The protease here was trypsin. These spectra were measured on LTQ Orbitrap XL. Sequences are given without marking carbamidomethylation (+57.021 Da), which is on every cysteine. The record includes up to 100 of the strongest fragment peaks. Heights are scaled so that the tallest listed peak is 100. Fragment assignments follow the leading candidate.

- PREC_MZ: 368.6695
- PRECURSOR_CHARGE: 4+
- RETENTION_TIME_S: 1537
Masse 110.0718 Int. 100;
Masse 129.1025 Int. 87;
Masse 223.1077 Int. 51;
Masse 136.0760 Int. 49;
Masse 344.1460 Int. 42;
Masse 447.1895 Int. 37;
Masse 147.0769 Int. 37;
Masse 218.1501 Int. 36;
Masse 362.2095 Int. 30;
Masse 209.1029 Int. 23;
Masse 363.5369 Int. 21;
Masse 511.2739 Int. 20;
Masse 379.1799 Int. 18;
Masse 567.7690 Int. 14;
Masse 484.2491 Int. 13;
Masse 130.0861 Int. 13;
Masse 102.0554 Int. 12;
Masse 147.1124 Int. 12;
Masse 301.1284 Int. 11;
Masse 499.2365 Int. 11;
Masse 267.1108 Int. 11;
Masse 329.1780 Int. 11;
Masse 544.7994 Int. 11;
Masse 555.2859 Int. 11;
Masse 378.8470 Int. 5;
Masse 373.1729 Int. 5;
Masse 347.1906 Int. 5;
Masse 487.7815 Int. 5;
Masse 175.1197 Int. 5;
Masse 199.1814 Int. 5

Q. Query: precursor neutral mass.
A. The m/z less the proton mass (1.00728), all multiplied by 4, is 1470.649 Da.

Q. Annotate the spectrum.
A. y1 +K (147.1124) | y2 +A (218.1501) | y3 +E (347.1906) | y4 +H (484.2491) | y5 +A (555.2859) | y9 2+ (499.2365) | y10 2+ +H (567.7690) | y10 3+ (378.8470) | y1-H2O (129.1025) | y1-NH3 (130.0861) | y3-H2O (329.1780) | a2 (147.0769) | int HA (209.1029) | int YH (301.1284) | imm(E) (102.0554) | imm(H) (110.0718) | imm(Y) (136.0760)

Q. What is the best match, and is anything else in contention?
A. SSYHADQQAHEAK
How sure: confident, 99%

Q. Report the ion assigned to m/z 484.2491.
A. m/z 484.2491: y4, the last 4 residues (HEAK), charge 1+.